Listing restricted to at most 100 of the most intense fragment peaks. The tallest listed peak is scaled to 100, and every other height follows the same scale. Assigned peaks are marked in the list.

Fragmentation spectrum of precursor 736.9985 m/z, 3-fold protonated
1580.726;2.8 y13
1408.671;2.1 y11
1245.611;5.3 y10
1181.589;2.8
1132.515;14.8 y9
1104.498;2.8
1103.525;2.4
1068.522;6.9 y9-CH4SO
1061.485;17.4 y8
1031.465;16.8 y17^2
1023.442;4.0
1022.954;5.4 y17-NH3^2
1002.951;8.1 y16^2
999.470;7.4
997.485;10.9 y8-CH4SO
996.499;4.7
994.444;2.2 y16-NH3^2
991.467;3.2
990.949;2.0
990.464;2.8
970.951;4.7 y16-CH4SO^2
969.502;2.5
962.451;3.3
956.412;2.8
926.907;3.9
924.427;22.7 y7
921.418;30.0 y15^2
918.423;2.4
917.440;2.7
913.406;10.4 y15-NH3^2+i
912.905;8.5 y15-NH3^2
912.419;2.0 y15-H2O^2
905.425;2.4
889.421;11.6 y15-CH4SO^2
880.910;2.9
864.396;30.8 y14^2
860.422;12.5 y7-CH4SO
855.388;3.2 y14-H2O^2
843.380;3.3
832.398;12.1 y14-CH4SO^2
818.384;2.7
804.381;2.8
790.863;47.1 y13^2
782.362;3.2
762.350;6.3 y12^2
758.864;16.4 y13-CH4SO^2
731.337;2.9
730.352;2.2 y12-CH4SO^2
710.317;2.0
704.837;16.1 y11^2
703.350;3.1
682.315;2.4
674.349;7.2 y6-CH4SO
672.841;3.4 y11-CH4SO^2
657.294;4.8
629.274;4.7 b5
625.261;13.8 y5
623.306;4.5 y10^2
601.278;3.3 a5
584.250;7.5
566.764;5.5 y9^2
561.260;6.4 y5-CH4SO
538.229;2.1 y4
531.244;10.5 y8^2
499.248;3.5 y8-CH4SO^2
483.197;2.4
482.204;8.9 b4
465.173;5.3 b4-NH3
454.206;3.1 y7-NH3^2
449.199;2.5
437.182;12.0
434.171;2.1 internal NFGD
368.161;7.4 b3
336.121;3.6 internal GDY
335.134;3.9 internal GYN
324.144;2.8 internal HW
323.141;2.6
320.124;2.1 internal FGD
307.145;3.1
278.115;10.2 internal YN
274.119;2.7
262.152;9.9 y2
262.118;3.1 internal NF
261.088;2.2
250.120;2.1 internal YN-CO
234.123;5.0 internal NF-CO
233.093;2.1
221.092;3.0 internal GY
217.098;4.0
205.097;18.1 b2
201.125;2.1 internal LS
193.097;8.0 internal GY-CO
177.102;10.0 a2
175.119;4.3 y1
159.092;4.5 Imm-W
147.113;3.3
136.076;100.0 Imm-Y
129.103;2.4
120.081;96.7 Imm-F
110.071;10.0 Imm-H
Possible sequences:
  FGYNFGDYLAHWLSM(+15.99)ESR, almost certain
Modifications: oxidation on M15
Formula: C102H137N25O29S
Monoisotopic mass: 2207.9735 Da
Cleavage: one end was not made by the enzyme
Order not fixed by the main ion series: W12-L13, M15-E16

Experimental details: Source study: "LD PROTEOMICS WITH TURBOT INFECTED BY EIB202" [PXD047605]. The sample material stems from Scophthalmus maximus. Sample conditions: material: liver lipid droplets; time: 48 hours post-injection; treatment: PBS injection (control). The digesting enzyme was trypsin. How were the spectra acquired? On Q Exactive HF, using HCD.